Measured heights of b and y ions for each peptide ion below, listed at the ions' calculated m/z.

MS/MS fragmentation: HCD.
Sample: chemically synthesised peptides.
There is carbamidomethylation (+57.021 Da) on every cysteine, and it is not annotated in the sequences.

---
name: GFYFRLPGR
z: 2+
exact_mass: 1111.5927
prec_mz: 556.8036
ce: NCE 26
productMz: [175.119, 205.097, 329.193, 368.160, 442.277, 454.759, 671.330, 784.414, 908.510, 938.488]
relInt: [1.00, 0.33, 0.81, 0.48, 0.79, 0.31, 0.38, 0.69, 0.12, 0.81]
annotation: ["y1", "b2", "y3", "b3", "y4", "y7(2+)", "b5", "b6", "y7", "b8"]

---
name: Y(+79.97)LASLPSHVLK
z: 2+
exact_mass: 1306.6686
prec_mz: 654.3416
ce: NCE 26
productMz: [147.113, 260.197, 340.708, 357.121, 359.265, 397.250, 428.158, 440.766, 476.285, 496.324, 515.190, 532.827, 583.356, 628.274, 680.409, 793.493, 880.525, 949.418, 951.562, 1048.486, 1161.570]
relInt: [0.07, 0.06, 0.01, 0.35, 0.03, 0.02, 0.20, 0.02, 0.21, 0.02, 0.16, 0.05, 0.02, 0.09, 1.00, 0.22, 0.35, 0.01, 0.34, 0.05, 0.08]
annotation: ["y1", "y2", "y6(2+)", "b2", "y3", "y7(2+)", "b3", "y8(2+)", "y9(2+)", "y4", "b4", "y10(2+)", "y5", "b5", "y6", "y7", "y8", "b8", "y9", "b9", "b10"]

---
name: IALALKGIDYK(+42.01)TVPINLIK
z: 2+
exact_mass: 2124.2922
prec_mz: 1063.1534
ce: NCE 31
productMz: [147.113, 185.128, 260.197, 298.213, 369.250, 373.281, 482.334, 487.324, 667.450, 697.461, 780.534, 796.529, 822.490, 879.032, 895.561, 897.577, 914.551, 933.559, 971.093, 1058.625, 1067.682, 1228.730, 1230.746, 1329.778, 1345.773, 1428.846, 1458.857, 1515.878, 1643.973, 1828.094]
relInt: [0.05, 0.16, 0.09, 0.35, 0.76, 0.03, 0.14, 0.18, 0.18, 1.00, 0.15, 0.10, 0.18, 0.04, 0.07, 0.12, 0.09, 0.05, 0.03, 0.04, 0.11, 0.08, 0.17, 0.03, 0.25, 0.23, 0.08, 0.40, 0.13, 0.04]
annotation: ["y1", "b2", "y2", "b3", "b4", "y3", "b5", "y4", "b7", "y6", "b8", "y7", "y14(2+)", "y15(2+)", "b9", "y8", "y16(2+)", "b17(2+)", "y17(2+)", "b10", "y9", "b11", "y10", "b12", "y11", "b13", "y12", "y13", "y14", "y16"]

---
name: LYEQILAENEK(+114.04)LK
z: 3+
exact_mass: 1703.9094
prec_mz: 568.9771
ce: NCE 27
productMz: [147.113, 260.197, 277.155, 373.214, 406.197, 473.254, 502.335, 529.796, 534.256, 631.377, 647.340, 714.888, 745.420, 760.424, 796.420, 831.461, 874.463, 945.500, 1058.584, 1171.668]
relInt: [0.31, 0.19, 0.34, 0.08, 0.10, 0.21, 0.36, 0.22, 0.43, 0.23, 0.97, 0.36, 0.63, 0.35, 0.51, 0.16, 0.62, 1.00, 0.42, 0.13]
annotation: ["y1", "y2", "b2", "y5(2+)", "b3", "y7(2+)", "y3", "y8(2+)", "b4", "y4", "b5", "y11(2+)", "y5", "b6", "y12(2+)", "b7", "y6", "y7", "y8", "y9"]

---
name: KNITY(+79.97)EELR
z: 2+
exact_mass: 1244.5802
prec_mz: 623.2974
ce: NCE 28
productMz: [175.119, 243.145, 288.203, 356.229, 417.246, 445.686, 457.277, 546.288, 559.250, 789.318, 829.349, 890.366, 958.392, 1003.450, 1071.476, 1117.493]
relInt: [0.20, 0.14, 0.32, 0.17, 0.06, 0.01, 0.05, 0.09, 0.04, 0.26, 0.02, 0.84, 0.15, 0.77, 0.05, 1.00]
annotation: ["y1", "b2", "y2", "b3", "y3", "y6(2+)", "b4", "y4", "y8(2+)", "y5", "b6", "y6", "b7", "y7", "b8", "y8"]

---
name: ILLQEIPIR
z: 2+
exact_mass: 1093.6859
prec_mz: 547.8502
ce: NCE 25
productMz: [175.119, 227.175, 340.259, 378.224, 385.256, 434.766, 468.318, 491.308, 498.340, 597.361, 627.382, 710.445, 755.441, 868.525, 981.609]
relInt: [0.03, 0.83, 0.16, 0.12, 0.40, 0.64, 0.06, 0.11, 0.23, 0.12, 0.53, 0.08, 0.73, 1.00, 0.12]
annotation: ["y1", "b2", "b3", "y6(2+)", "y3", "y7(2+)", "b4", "y8(2+)", "y4", "b5", "y5", "b6", "y6", "y7", "y8"]

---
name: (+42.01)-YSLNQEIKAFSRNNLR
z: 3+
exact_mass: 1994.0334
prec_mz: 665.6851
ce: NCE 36
productMz: [175.119, 288.203, 293.113, 380.215, 402.246, 406.197, 453.749, 489.267, 516.289, 520.240, 553.315, 609.857, 674.378, 738.408, 759.422, 795.429, 851.971, 895.487, 906.490, 977.528]
relInt: [0.31, 0.07, 0.59, 0.03, 0.31, 0.04, 0.05, 0.18, 0.05, 0.01, 0.20, 0.35, 0.37, 0.41, 0.01, 1.00, 0.26, 0.44, 0.02, 0.02]
annotation: ["y1", "y2", "b2", "y6(2+)", "y3", "b3", "y7(2+)", "y8(2+)", "y4", "b4", "y9(2+)", "y10(2+)", "y11(2+)", "y12(2+)", "y6", "y13(2+)", "y14(2+)", "y15(2+)", "y7", "y8"]

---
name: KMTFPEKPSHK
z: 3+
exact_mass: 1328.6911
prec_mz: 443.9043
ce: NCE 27
productMz: [147.113, 234.632, 260.143, 284.172, 298.679, 361.190, 371.204, 411.727, 468.257, 485.261, 508.259, 535.785, 592.300, 596.352, 601.305, 605.312, 725.394, 734.354, 822.447, 862.449, 969.515]
relInt: [0.21, 0.12, 0.06, 0.12, 0.09, 0.06, 0.06, 0.54, 1.00, 0.24, 0.28, 0.21, 0.44, 0.16, 0.91, 0.03, 0.07, 0.21, 0.37, 0.03, 0.04]
annotation: ["y1", "y4(2+)", "b2", "y2", "y5(2+)", "b3", "y3", "y7(2+)", "y4", "y8(2+)", "b4", "y9(2+)", "b10(2+)", "y5", "y10(2+)", "b5", "y6", "b6", "y7", "b7", "y8"]

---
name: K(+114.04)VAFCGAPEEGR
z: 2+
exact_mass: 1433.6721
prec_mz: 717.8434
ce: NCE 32
productMz: [175.119, 232.140, 342.214, 361.183, 413.251, 560.319, 587.278, 658.315, 715.337, 848.408, 875.368, 1022.436, 1093.473, 1192.542]
relInt: [0.06, 0.07, 0.11, 0.05, 0.12, 0.06, 0.25, 0.03, 0.22, 0.06, 0.24, 0.38, 1.00, 0.15]
annotation: ["y1", "y2", "b2", "y3", "b3", "b4", "y5", "y6", "y7", "b7", "y8", "y9", "y10", "y11"]

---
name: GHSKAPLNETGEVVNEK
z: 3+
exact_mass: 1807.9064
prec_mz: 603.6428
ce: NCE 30
productMz: [147.113, 195.088, 276.155, 282.120, 289.656, 346.198, 387.703, 390.198, 403.219, 438.227, 467.741, 481.252, 489.267, 518.265, 546.775, 588.335, 611.297, 660.831, 717.378, 774.399, 805.432, 807.920, 875.447, 876.450, 934.474, 1004.490]
relInt: [0.12, 0.50, 0.06, 0.12, 0.03, 0.02, 0.03, 0.43, 0.32, 0.11, 0.32, 0.06, 0.47, 0.10, 0.06, 0.44, 0.09, 0.03, 0.26, 1.00, 0.22, 0.04, 0.99, 0.34, 0.20, 0.56]
annotation: ["y1", "b2", "y2", "b3", "b6(2+)", "b7(2+)", "y7(2+)", "y3", "b8(2+)", "y8(2+)", "b9(2+)", "b5", "y4", "b10(2+)", "b11(2+)", "y5", "b12(2+)", "b13(2+)", "y6", "y7", "b8", "y15(2+)", "y8", "y16(2+)", "b9", "y9"]

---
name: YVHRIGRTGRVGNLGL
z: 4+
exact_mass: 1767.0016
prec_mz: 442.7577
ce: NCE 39
productMz: [132.102, 189.123, 263.139, 278.653, 393.235, 399.564, 400.198, 441.756, 451.593, 489.608, 492.280, 502.631, 520.791, 527.302, 535.653, 546.310, 550.320, 556.299, 606.862, 669.383, 676.887, 726.405, 733.908]
relInt: [0.55, 0.21, 0.05, 0.01, 0.04, 0.07, 0.04, 0.06, 0.09, 1.00, 0.03, 0.13, 0.01, 0.06, 0.08, 0.10, 0.02, 0.02, 0.02, 0.03, 0.05, 0.06, 0.06]
annotation: ["y1", "y2", "b2", "b4(2+)", "y8(2+)", "b10(3+)", "b3", "b7(2+)", "b12(3+)", "b13(3+)", "b8(2+)", "y14(3+)", "b9(2+)", "b14(3+)", "y15(3+)", "b15(3+)", "y11(2+)", "b4", "y12(2+)", "b5", "b12(2+)", "b6", "b13(2+)"]

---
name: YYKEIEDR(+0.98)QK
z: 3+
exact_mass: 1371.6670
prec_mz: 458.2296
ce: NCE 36
productMz: [147.113, 275.171, 327.134, 432.257, 455.229, 547.283, 584.271, 676.326, 697.356, 789.410, 918.453]
relInt: [0.62, 1.00, 0.20, 0.12, 0.08, 0.34, 0.75, 0.27, 0.13, 0.14, 0.21]
annotation: ["y1", "y2", "b2", "y3", "b3", "y4", "b4", "y5", "b5", "y6", "y7"]

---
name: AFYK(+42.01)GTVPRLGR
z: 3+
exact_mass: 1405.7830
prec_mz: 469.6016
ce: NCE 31
productMz: [175.119, 219.113, 299.693, 345.224, 349.227, 399.751, 428.262, 513.314, 594.846, 598.378, 668.380, 855.516]
relInt: [0.02, 0.07, 0.03, 0.01, 0.02, 0.02, 0.48, 0.52, 1.00, 0.02, 0.08, 0.02]
annotation: ["y1", "b2", "y5(2+)", "y3", "y6(2+)", "y7(2+)", "y8(2+)", "y9(2+)", "y10(2+)", "y5", "y11(2+)", "y8"]

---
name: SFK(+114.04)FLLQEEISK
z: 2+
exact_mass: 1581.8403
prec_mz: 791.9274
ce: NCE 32
productMz: [147.113, 234.145, 235.108, 347.229, 476.271, 477.246, 605.314, 624.314, 674.877, 733.373, 737.398, 748.411, 846.457, 850.482, 959.541, 1106.609, 1236.626, 1348.747, 1436.742]
relInt: [0.09, 0.29, 0.06, 0.12, 0.12, 0.71, 0.21, 0.18, 0.28, 0.31, 0.14, 0.05, 0.54, 0.06, 0.65, 1.00, 0.03, 0.15, 0.03]
annotation: ["y1", "y2", "b2", "y3", "y4", "b3", "y5", "b4", "y10(2+)", "y6", "b5", "y11(2+)", "y7", "b6", "y8", "y9", "b9", "y10", "b11"]